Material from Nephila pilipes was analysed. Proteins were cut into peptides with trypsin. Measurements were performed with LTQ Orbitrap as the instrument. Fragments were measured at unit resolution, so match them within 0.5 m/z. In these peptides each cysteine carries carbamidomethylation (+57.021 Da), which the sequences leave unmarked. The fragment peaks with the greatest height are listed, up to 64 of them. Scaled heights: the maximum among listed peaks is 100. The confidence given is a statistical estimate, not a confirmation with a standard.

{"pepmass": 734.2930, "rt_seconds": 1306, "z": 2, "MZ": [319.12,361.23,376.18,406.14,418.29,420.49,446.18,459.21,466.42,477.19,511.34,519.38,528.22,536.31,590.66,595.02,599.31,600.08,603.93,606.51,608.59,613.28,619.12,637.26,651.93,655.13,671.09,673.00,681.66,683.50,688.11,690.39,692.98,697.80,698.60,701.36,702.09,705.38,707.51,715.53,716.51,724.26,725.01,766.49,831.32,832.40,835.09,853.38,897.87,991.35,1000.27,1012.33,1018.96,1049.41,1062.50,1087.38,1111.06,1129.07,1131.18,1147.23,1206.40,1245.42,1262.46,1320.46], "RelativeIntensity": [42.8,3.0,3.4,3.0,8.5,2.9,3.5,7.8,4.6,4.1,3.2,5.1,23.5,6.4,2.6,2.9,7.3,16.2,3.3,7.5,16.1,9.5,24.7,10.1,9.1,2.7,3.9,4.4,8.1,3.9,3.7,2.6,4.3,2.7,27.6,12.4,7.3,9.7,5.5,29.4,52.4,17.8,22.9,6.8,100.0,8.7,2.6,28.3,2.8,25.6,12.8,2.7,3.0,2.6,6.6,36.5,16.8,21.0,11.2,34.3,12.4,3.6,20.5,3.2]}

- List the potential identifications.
  TCGSACPPTCSNR, almost certain, 99%

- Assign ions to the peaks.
  - 319.12: b3
- 376.18: y3
- 406.14: b4
- 459.21: b5-H2O
- 477.19: b5
- 536.31: y4
- 603.93: y11(2+)
- 619.12: b6-H2O
- 637.26: y5
- 831.32: y7
- 832.40: y7 isotope
- 991.35: y8
- 1062.50: y9
- 1206.40: y11

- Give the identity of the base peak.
  Ion y7 is the peak at m/z 831.32: the last 7 residues (PPTCSNR), charge 1+.

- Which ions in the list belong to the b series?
  b3, b4 and b5.

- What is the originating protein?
  BPTI/Kunitz inhibitor domain-containing protein (NPIL_616832, A0A8X6P9B1), residues 589 to 601 (other genes whose proteins hold it: 4).